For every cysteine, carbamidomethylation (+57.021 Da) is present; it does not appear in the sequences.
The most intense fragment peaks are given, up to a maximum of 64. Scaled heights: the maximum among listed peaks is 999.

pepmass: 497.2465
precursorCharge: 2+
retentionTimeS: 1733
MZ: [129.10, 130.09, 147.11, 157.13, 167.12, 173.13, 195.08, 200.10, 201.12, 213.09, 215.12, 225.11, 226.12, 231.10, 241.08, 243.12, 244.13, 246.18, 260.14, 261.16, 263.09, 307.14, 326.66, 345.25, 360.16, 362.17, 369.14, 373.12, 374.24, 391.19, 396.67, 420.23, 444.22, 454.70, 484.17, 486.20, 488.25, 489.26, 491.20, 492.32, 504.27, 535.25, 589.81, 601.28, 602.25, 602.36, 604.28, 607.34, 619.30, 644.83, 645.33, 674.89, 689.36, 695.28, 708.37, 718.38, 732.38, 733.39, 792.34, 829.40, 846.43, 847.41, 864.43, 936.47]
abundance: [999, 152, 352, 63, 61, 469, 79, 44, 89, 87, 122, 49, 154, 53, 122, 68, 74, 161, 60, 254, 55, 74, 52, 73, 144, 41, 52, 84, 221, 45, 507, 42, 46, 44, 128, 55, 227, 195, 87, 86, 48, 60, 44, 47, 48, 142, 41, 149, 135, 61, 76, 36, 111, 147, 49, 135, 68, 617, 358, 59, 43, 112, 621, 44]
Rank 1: EEQDFVVK [high]
Modifications: none
Formula: C44H68N10O16
Calculated mass: 992.4815 Da
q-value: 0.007
Taxon: Mus musculus
Measured neutral mass: 992.478 Da
Order taken from the database: E1-Q3
Fragment matches:
147.11  y1
246.18  y2
345.25  y3
492.32  y4
607.34  y5
129.10  y1-H2O
130.09  y1-NH3
718.38  y6-NH3
846.43  y7-H2O
847.41  y7-NH3
241.08  b2-H2O
369.14  b3-H2O
484.17  b4-H2O
231.10  a2
362.17  internal-DFV
Further peaks fit a co-eluting peptide: KMMLDLNK, charge 2, m/z 496.77; its peaks: b2 260.14, y2 261.16, y3 374.24, b3 391.19, y4 489.26, b4 504.27, b5 619.30, b6 732.38, y6 733.39, y7 864.43

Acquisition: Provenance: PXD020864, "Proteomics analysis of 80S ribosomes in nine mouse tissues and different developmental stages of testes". Organism(s): Mus musculus. Experimental condition: material: liver; time: adult; extract: 80S ribosome (monosome) proteins. Peptides were produced with trypsin as the protease. Instrument: Orbitrap Fusion Lumos, HCD.